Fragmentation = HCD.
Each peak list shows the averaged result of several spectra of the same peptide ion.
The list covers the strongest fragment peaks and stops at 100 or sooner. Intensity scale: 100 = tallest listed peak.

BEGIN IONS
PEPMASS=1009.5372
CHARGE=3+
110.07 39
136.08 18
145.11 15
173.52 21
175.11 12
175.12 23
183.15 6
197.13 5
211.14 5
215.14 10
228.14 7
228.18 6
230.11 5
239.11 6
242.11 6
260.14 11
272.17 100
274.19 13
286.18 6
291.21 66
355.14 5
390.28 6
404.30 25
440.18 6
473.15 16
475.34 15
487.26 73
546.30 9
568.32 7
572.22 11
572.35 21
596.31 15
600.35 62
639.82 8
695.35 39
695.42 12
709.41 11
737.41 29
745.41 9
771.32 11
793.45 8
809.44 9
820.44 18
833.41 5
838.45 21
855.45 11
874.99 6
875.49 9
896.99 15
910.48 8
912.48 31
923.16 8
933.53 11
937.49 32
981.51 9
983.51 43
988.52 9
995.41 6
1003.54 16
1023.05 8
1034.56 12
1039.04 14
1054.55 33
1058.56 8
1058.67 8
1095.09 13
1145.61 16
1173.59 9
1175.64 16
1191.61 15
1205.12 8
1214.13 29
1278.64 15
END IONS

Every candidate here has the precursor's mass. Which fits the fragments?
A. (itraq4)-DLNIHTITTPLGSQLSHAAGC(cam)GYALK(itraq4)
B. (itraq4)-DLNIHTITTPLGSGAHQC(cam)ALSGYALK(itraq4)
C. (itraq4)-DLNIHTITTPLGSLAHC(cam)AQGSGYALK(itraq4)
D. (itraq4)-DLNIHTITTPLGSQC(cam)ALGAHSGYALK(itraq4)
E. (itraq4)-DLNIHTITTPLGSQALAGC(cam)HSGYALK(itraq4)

It is A, (itraq4)-DLNIHTITTPLGSQLSHAAGC(cam)GYALK(itraq4). The counts of b and y ions that match are 22 for A, 13 for B, 13 for C, 14 for D and 15 for E.

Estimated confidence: 99%
Peak labels: y1 = 291.21, y2 = 404.30, y3 = 475.34, y5 = 695.42, y6 = 855.45, y7 = 912.48, y8 = 983.51, y9 = 1054.55, y10 = 1191.61, y10^2 = 596.31, y11 = 1278.64, y11^2 = 639.82, y17^2 = 937.49, y20^2 = 1095.09, y21^2 = 1145.61, y22^2 = 1214.13, y25^3 = 923.16, b1 = 260.14, b3 = 487.26, b4 = 600.35, b5 = 737.41, b6 = 838.45, b15^2 = 874.99, y1-NH3 = 274.19, y22-H2O^2 = 1205.12, b6-H2O = 820.44, b7-H2O = 933.53, b9-H2O^2 = 568.32, b13-H2O^2 = 745.41, b14-H2O^2 = 809.44, a4 = 572.35, a5 = 709.41, precursor-H2O^3 = 1003.54, internal-PL-CO = 183.15, internal-TI-H2O = 197.13, internal-PL = 211.14, internal-TI = 215.14, internal-LN = 228.14, internal-HT = 239.11, imm H = 110.07, imm Y = 136.08, tag ion = 145.11, b15^2 isotope = 875.49